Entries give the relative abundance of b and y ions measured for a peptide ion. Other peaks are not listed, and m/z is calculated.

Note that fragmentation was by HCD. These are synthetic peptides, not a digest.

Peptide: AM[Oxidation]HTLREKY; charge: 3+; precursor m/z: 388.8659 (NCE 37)
182.081 502 y1
219.080 71 b2
310.176 289 y2
405.229 154 y6++
473.759 240 y7++
595.320 117 y4
708.404 545 y5
809.452 999 y6

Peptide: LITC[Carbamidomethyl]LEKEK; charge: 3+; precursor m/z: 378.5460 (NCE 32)
147.113 719 y1
227.175 163 b2
276.155 308 y2
403.707 484 y6++
404.250 487 y3
454.231 681 y7++
533.293 610 y4
646.377 999 y5
806.408 817 y6
907.455 351 y7

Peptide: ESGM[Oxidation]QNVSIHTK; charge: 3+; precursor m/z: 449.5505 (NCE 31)
147.113 350 y1
217.082 49 b2
248.160 159 y2
293.171 149 y5++
342.706 48 y6++
385.219 350 y3
421.139 39 b4
498.303 177 y4
565.785 239 y10++
585.336 999 y5
684.404 113 y6
798.447 68 y7

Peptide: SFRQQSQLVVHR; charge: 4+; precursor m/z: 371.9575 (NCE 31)
156.593 51 y2++
175.119 425 y1
196.108 17 b3++
206.127 72 y3++
235.108 45 b2
255.661 53 y4++
260.137 27 b4++
280.168 5 y7+++
312.178 451 y2
324.167 41 b5++
367.683 29 b6++
391.209 111 b3
411.246 999 y3
417.574 6 y10+++
419.748 20 y7++
431.712 16 b7++
483.778 13 y8++
488.254 6 b8++
510.315 660 y4
519.267 95 b4
623.399 330 y5
647.326 86 b5
751.457 22 y6
838.489 14 y7
862.417 44 b7
975.501 10 b8

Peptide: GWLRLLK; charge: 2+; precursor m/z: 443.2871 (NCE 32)
147.113 479 y1
244.108 460 b2
257.150 70 b4++
260.197 106 y2
313.692 53 b5++
321.737 41 y5++
357.192 36 b3
370.234 12 b6++
373.281 33 y3
414.776 118 y6++
513.293 344 b4
529.382 238 y4
626.377 407 b5
642.466 999 y5
739.461 518 b6
828.545 7 y6

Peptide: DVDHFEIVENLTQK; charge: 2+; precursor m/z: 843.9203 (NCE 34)
147.113 429 y1
215.103 124 b2
275.171 387 y2
330.130 59 b3
376.219 708 y3
428.695 16 b7++
467.188 999 b4
478.230 25 b8++
489.303 161 y4
542.751 33 b9++
599.772 33 b10++
603.346 241 y5
614.257 464 b5
656.314 34 b11++
679.359 216 y11++
706.838 37 b12++
732.389 233 y6
736.873 73 y12++
743.299 766 b6
786.407 52 y13++
831.457 227 y7
856.384 553 b7
944.541 160 y8
955.452 284 b8
1073.584 212 y9
1084.495 206 b9
1198.537 165 b10
1220.652 179 y10
1311.622 35 b11

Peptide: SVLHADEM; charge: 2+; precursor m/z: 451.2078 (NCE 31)
150.058 999 y1
187.108 319 b2
279.101 17 y2
300.192 13 b3
312.161 16 b6++
376.682 12 b7++
437.251 106 b4
465.165 12 y4
508.288 154 b5
602.224 110 y5
623.315 497 b6
715.308 254 y6
752.357 358 b7
814.376 11 y7

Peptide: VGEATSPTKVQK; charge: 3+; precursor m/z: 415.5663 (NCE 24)
147.113 16 y1
157.097 96 b2
286.140 40 b3
350.721 43 y6++
357.177 10 b4
394.237 22 y7++
444.761 53 y8++
480.280 147 y9++
544.801 269 y10++
573.312 999 y11++
700.435 51 y6
787.467 24 y7
888.515 9 y8
959.552 9 y9

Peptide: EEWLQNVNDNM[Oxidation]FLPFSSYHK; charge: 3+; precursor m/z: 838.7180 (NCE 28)
147.113 34 y1
259.092 192 b2
284.172 72 y2
433.214 279 y7++
445.172 164 b3
447.235 33 y3
489.756 31 y8++
534.267 47 y4
558.256 88 b4
621.299 109 y5
686.314 36 b5
693.829 21 y11++
768.367 56 y6
800.357 50 b6
808.364 101 y13++
857.898 67 y14++
865.420 999 y7
899.426 44 b7
914.920 139 y15++
978.504 109 y8
978.949 130 y16++
1035.491 119 y17++
1125.573 94 y9
1128.531 65 y18++